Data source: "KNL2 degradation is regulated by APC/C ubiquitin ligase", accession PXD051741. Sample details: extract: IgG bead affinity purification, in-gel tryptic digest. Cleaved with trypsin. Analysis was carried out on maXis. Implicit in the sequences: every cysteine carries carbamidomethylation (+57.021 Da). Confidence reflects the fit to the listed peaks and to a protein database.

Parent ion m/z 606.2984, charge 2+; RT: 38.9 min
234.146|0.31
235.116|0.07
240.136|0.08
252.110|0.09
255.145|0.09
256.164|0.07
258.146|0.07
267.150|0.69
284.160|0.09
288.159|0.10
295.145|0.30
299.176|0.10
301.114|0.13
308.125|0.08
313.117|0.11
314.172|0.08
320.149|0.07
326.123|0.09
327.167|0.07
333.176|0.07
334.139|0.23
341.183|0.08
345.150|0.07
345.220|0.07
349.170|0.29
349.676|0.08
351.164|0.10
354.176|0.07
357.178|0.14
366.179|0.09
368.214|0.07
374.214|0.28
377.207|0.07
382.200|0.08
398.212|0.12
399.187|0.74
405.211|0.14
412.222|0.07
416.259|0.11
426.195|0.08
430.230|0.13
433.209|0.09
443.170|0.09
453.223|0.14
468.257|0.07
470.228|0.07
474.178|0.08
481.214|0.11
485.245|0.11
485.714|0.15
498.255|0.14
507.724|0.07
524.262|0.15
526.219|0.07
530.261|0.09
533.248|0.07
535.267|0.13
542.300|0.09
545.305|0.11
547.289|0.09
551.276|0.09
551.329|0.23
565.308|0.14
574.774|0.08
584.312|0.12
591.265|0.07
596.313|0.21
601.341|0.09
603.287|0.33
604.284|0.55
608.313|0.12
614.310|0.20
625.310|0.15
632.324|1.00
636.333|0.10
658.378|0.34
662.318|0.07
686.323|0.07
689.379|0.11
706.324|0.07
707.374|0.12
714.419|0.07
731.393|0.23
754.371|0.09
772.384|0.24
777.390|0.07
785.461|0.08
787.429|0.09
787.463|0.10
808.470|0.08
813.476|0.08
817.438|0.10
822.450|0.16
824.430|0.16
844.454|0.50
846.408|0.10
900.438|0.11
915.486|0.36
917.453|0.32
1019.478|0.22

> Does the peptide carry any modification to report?
Yes, modified as follows: deamidation on N9.

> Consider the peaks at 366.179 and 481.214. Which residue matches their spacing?
That is a gap of 115.035, so it matches aspartate (D) (residue mass 115.027).

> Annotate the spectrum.
234.146 (y2); 349.170 (y3); 535.267 (y5); 632.324 (y6); 731.393 (y7); 846.408 (y8); 917.453 (y9); 295.145 (b2); 366.179 (b3); 481.214 (b4); 430.230 (y4-H2O); 614.310 (y6-H2O); 900.438 (y9-NH3); 524.262 (y10-NH3^2); 267.150 (a2); 284.160 (internal-VPS); 334.139 (internal-FAD); 399.187 (internal-DVPS); 433.209 (internal-FADV)

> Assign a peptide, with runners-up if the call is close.
FFADVPSVN[Deamidated]SK 0.99

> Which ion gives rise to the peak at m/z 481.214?
m/z 481.214 is identified as b4, representing the first 4 residues (FFAD), charge 1+.

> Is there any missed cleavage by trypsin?
None present.

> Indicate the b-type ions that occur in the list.
b2, b3 and b4.

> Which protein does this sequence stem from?
Coiled-coil domain-containing protein SCD2 (SCD2, Q8RWD5), residues 196 to 206 (other genes whose proteins hold it: 2).